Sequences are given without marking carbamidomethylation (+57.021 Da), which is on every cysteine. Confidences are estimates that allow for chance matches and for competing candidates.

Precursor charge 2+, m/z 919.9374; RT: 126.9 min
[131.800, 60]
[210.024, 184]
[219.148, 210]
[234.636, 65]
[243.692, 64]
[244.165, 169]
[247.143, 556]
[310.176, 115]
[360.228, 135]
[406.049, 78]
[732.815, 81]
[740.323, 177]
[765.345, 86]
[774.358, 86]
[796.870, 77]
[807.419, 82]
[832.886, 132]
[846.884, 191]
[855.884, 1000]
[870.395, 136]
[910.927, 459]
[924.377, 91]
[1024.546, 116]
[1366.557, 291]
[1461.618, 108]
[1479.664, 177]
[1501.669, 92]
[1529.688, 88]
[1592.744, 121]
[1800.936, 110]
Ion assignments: 310.176 is y2 +YK | 1366.557 is y12 | 1479.664 is y13 +L | 740.323 is y13++ | 1592.744 is y14 +I | 796.870 is y14++ | 870.395 is y15++ +F | 247.143 is b2 +VF | 360.228 is b3 +I | 1529.688 is b14 | 1461.618 is y13-H2O | 219.148 is a2 | 910.927 is prec-H2O++
Sequence: VFILGEEVGQYQGAYK, carrying a calcium ion in place of two protons (+37.947 Da) at an undetermined site
Reliability: 40%
Next best: -

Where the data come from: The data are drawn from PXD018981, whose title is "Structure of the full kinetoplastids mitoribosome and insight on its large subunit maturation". Species listed for the study: Leishmania tarentolae and Trypanosoma cruzi cruzi. For digestion, trypsin was used. What were the spectra measured on? Q Exactive.